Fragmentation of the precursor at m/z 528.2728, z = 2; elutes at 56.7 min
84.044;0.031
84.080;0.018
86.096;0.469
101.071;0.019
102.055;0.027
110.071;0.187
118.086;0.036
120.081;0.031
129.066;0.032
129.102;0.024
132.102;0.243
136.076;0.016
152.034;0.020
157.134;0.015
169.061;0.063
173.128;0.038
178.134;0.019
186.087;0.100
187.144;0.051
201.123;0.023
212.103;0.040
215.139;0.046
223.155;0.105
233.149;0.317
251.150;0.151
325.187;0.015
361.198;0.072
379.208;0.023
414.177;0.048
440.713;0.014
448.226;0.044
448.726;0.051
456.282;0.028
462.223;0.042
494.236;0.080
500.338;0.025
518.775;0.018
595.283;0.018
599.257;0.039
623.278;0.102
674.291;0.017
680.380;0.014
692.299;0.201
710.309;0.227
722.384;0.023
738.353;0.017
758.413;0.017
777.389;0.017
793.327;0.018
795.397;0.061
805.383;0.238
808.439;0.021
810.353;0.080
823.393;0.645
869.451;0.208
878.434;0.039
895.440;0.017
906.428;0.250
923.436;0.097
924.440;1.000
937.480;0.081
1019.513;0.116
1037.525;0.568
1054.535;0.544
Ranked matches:
#1 HLQDESLTL - 0.99
Monoisotopic mass: 1054.5295 Da
Explained intensity: 60%
Cleavages seen: 7 of 8
Protein match: Protein mono-ADP-ribosyltransferase PARP4 (PARP4, Q9UKK3)
Location: 979-987
Species: Homo sapiens
Observed mass: 1054.531 Da
Peak identities: 132.102 y1; 233.149 y2; 251.150 b2; 379.208 b3; 494.236 b4; 623.278 b5; 710.309 b6; 823.393 b7; 924.440 b8; 215.139 y2-18; 361.198 b3-18; 692.299 b6-18; 906.428 b8-18; 223.155 a2; 595.283 a5; 795.397 a7; 173.128 SL-28 internal; 201.123 SL internal; 84.044 imm E-18; 86.096 imm L/I; 101.071 imm Q; 102.055 imm E; 110.071 imm H

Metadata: Derived from Homo sapiens. Recorded for this sample: run type: fraction series; strain: SK-N-MC expressing HLA-A*02:01; material: cells; health: Ewing sarcoma; treatment: untreated; extract: HLA class I peptides (bb7.2 immunoprecipitation); fraction: 10. These are peptides measured without any protease digest. Spectra from Orbitrap Fusion.